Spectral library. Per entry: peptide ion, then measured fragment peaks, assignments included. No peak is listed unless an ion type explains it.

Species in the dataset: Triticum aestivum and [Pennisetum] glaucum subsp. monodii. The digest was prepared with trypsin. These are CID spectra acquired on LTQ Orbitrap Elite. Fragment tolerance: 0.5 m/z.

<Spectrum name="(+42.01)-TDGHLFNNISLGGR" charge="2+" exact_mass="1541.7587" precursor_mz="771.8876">
<mz>425.2 435.2 453.2 454.1 489.3 490.3 548.3 566.3 602.4 603.4 614.5 695.4 698.5 713.5 714.3 716.5 830.5 831.5 941.4 977.6 978.6 1054.6 1055.6 1090.7 1091.7</mz>
<rel>22.0 14.3 38.7 13.6 23.5 7.6 6.8 27.7 12.9 6.3 16.1 8.0 7.6 17.5 5.2 13.9 37.3 17.0 5.4 100.0 42.0 10.7 7.9 56.7 21.5</rel>
<assignment>"a4" "b4-H2O" "b4" "b4 M+1" "y5" "y5 M+1" "b5-H2O" "b5" "y6" "y6 M+1" "y11 2+" "b6-H2O" "y7-H2O" "b6" "b6 M+1" "y7" "y8" "y8 M+1" "b8" "y9" "y9 M+1" "b9" "b9 M+1" "y10" "y10 M+1"</assignment>
</Spectrum>
Confidence in the match: 99%

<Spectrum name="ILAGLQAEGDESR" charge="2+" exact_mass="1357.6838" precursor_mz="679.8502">
<mz>355.3 468.4 545.3 563.2 567.2 623.4 692.4 763.3 764.4 796.4 874.4 891.4 892.6 1061.6 1062.6 1132.5</mz>
<rel>13.9 14.2 16.4 76.8 60.2 25.0 41.2 97.9 30.6 14.3 16.3 100.0 26.2 28.1 13.2 38.1</rel>
<assignment>"b4" "b5" "y5-H2O" "y5" "y11 2+" "y12 2+" "y6" "y7" "y7 M+1" "b8" "y8-NH3" "y8" "y8 M+1" "y10" "y10 M+1" "y11"</assignment>
</Spectrum>
Confidence in the match: 99%

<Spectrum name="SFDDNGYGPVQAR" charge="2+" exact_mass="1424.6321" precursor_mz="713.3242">
<mz>374.3 570.5 596.5 627.5 628.5 636.3 669.9 782.4 790.6 791.6 847.5</mz>
<rel>14.2 33.3 8.5 100.0 21.5 12.3 14.7 11.9 24.4 11.8 17.7</rel>
<assignment>"y3" "y5" "y11 2+" "y6" "y6 M+1" "b6" "y12 2+" "b7-NH3" "y7" "y7 M+1" "y8"</assignment>
</Spectrum>
Confidence in the match: 99%